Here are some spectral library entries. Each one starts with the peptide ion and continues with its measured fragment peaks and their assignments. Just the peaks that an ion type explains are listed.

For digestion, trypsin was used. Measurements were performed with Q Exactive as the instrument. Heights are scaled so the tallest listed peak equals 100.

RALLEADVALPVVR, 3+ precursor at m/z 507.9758
```text
939.525/29 <b9>
911.532/6 <a9>
868.484/20 <b8>
769.419/100 <b7>
654.431/43 <y6>
470.308/90 <y4>
454.315/10 <b4>
453.282/6 <y4-NH3>
235.658/12 <y4 2+>
187.071/8 <internal-AD>
175.119/29 <y1>
```
Match probability: 90%